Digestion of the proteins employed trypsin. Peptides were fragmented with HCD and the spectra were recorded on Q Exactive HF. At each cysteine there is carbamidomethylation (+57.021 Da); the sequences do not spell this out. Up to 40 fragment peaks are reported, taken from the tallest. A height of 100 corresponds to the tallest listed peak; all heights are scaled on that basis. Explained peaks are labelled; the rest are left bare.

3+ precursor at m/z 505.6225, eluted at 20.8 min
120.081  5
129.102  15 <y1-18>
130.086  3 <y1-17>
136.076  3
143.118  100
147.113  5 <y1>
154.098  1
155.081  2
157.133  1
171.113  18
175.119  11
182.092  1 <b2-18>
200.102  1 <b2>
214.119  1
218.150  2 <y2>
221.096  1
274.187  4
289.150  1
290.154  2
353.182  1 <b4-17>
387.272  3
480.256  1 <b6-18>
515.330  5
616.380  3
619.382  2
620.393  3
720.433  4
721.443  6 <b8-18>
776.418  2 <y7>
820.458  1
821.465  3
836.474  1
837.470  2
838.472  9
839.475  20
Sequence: QAAVAGLKEQLSTAK (90%)
Monoisotopic mass: 1513.8464 Da | Precursor error: -0.5 ppm | Intensity explained: 15% | Cleavages seen: 4 of 14 | Precursor neutral mass: 1513.846 Da | Residues whose order the peaks leave open: Q1-A2, A3-K8, E9-T13